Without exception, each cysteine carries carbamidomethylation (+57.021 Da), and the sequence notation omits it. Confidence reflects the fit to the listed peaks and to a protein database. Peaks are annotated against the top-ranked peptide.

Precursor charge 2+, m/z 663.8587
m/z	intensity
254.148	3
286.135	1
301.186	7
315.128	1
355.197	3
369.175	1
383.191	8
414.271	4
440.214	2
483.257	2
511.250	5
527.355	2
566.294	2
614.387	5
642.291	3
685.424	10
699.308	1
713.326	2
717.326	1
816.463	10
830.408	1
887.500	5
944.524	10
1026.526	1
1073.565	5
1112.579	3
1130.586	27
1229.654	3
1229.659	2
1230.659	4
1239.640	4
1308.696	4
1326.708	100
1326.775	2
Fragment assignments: b4 at 440.214; b6 at 642.291; y6 at 685.424; y8 at 887.500
Possible identities:
1) [Gln->pyro-Glu]-QTVQMALALNVR [55%]

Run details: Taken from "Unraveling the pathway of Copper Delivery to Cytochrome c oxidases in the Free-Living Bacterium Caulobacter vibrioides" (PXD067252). The sample was prepared from Caulobacter vibrioides NA1000. Recorded for this sample: strain: NA1000; material: whole cells. The protease here was trypsin. Acquisition instrument: timsTOF Pro.